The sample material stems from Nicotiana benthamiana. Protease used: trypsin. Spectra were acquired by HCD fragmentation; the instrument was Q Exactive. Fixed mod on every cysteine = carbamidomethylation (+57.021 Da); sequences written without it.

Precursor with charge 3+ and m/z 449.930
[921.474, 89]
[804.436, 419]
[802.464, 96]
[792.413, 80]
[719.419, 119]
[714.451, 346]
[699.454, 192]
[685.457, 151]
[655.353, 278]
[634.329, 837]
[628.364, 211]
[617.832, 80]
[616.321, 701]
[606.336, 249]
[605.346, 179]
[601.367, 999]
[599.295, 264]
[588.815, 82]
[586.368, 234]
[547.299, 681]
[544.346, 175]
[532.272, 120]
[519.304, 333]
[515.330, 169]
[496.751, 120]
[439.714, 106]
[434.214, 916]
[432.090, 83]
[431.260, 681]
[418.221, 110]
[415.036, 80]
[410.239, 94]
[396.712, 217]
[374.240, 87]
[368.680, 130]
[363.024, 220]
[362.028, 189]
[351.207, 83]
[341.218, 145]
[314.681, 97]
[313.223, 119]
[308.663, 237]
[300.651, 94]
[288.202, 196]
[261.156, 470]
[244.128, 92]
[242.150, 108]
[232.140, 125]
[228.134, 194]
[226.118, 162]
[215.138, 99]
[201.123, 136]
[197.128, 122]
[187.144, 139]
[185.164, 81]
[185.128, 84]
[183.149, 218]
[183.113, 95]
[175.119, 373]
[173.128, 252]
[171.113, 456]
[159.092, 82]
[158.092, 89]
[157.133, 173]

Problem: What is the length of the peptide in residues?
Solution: The peptide is 12 residues long.

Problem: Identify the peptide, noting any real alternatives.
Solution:
1. RYNLSLGLGLNK	99%

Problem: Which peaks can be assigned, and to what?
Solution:
  261.156 y2
  374.240 y3
  431.260 y4
  544.346 y5
  601.367 y6
  714.451 y7
  434.214 b3
  547.299 b4
  634.329 b5
  804.436 b7
  244.128 y2-NH3
  616.321 b5-H2O
  308.663 b5-H2O++
  519.304 a4
  606.336 a5
  171.113 int(LG)
  173.128 int(LS-CO)
  183.113 int(LS-H2O)
  201.123 int(LS)
  228.134 int(NL)
  341.218 int(LGLG)